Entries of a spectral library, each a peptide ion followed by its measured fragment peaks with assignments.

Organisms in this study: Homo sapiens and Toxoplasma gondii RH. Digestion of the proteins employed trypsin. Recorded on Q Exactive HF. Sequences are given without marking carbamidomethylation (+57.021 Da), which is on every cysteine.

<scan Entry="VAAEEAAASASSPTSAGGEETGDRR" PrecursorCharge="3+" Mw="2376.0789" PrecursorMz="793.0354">
<mz>1140.5371 868.3967 903.9154 885.4143 939.4350 832.8784 1103.9951 1003.9543 1068.4763 789.3623 753.8466 673.3354 1227.5599 1043.4855 956.4531 602.2979 1315.5997 994.9488 570.7710 1356.6013 710.3275 666.8100 823.8705 959.4231 859.3907 331.2205 769.3768 894.9017 930.4332 231.0981 1122.5394 1117.4806 401.1657 543.2387 1059.4709 472.2008 360.1405 526.2582 632.3345 744.8354 658.2963 702.2978 447.1712 443.2102 1030.4601 614.2764 330.1308 429.1608 203.1033 383.1553 684.2864 897.3717 699.7822 642.2593 913.4267 171.1133 695.3314 201.0875 604.3107 242.1504 454.1954 561.2948 733.3497 715.3348 707.7341 800.6533 553.2646 371.1926 272.1248 312.1194 551.7268 175.1196 325.1501 482.2215 515.2396 594.2508 244.1659 404.1969 238.1196 256.1296 259.0938</mz>
<h>100 98 98 90 86 74 61 60 41 31 26 23 22 20 19 18 12 12 10 10 9 9 7 7 7 6 6 5 5 5 5 4 4 4 4 4 4 3 3 3 3 3 3 3 3 3 3 3 3 3 2 2 2 2 2 2 2 2 2 2 2 2 2 2 1 1 1 1 1 1 1 1 1 1 1 1 1 1 1 1 1</h>
<ann>"" "y18 2+" "y19 2+" "" "y20 2+" "y17 2+" "y23 2+" "y21 2+" "y22 2+" "y16 2+" "y15 2+" "" "" "" "" "" "y13-NH3" "y21-H2O 2+" "" "" "y14 2+" "y13 2+" "y17-H2O 2+" "y9-NH3" "y18-H2O 2+" "y2" "" "y19-H2O 2+" "y20-H2O 2+" "internal ET" "" "y11-NH3" "internal AAEE" "" "y22-H2O 2+" "" "internal EET" "" "" "y15-H2O 2+" "y13-NH3 2+" "" "" "" "y10-NH3" "" "internal AEE" "" "internal ET-CO" "" "" "" "" "" "" "b2" "b8-H2O" "internal AE" "y5" "b3" "" "" "" "" "" "" "b6-H2O" "b4" "internal AAE" "internal AEE-H2O" "" "y1" "" "b5-H2O" "y10-H2O 2+" "" "" "" "" "" "internal EE"</ann>
</scan>
Est. probability: 99%

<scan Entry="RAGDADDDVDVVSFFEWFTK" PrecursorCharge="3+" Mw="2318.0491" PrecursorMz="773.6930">
<mz>1030.4086 816.3132 1091.5228 1129.4796 1190.5884 1004.4845 857.4203 1297.5586 581.3086 1012.3871 701.2820 915.3797 586.2574 710.3510 775.4412 395.2294 400.1949 511.2164 697.2993 610.2738 471.2320 612.2841</mz>
<h>100 39 25 20 14 10 9 6 5 4 4 4 4 4 4 3 2 2 1 1 1 1</h>
<ann>"b10" "b8" "y8" "b11" "y9" "y7" "y6" "b13-H2O" "y4" "" "b7" "b9" "b6" "y5" "" "y3" "b4" "internal SFFE" "" "" "b5" ""</ann>
</scan>
Est. probability: 99%